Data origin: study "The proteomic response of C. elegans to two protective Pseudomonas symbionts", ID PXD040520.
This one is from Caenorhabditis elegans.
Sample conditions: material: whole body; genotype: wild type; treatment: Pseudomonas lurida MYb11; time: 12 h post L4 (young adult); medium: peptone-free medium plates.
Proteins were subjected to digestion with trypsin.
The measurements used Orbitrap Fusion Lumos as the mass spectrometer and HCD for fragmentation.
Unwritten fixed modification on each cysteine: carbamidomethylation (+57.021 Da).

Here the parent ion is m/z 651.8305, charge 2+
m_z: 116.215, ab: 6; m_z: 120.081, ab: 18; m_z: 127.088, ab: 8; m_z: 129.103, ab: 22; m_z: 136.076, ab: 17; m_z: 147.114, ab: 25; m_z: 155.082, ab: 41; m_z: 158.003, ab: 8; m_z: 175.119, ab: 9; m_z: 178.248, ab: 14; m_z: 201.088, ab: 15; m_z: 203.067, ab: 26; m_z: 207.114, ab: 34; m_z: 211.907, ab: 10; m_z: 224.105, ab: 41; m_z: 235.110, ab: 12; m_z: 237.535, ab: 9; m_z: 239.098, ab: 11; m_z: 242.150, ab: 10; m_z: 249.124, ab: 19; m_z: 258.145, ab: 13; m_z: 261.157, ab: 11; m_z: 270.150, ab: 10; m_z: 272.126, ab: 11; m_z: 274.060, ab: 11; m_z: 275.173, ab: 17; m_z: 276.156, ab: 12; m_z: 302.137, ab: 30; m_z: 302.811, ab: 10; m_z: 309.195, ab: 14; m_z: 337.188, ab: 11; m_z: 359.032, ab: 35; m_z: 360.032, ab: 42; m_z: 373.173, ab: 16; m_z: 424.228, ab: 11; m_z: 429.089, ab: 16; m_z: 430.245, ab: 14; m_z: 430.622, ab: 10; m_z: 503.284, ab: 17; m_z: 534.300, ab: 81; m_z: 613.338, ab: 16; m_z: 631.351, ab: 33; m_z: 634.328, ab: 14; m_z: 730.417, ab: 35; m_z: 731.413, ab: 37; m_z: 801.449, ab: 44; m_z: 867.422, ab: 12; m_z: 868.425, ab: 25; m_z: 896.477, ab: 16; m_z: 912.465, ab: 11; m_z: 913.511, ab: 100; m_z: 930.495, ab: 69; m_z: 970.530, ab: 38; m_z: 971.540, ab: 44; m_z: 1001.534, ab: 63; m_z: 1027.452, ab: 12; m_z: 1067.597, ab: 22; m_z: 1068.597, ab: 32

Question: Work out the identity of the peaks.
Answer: 147.114 [y1 +K], 261.157 [y2 +N], 503.284 [y4 +EL], 631.351 [y5 +Q], 730.417 [y6 +V], 801.449 [y7 +A], 930.495 [y8 +E], 1001.534 [y9 +A], 203.067 [b2 +SD], 302.137 [b3 +V], 373.173 [b4 +A], 129.103 [y1-H2O], 613.338 [y5-H2O], 272.126 [int. AEA]

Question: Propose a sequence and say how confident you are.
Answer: SDVAEAVQELNK, probability 0.99

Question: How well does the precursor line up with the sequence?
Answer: The mass error is +0.1 ppm, as the calculated m/z is 651.8304.

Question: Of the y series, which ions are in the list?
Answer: y1, y2, y4, y5, y6, y7, y8 and y9.

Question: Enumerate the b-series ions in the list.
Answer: b2, b3 and b4.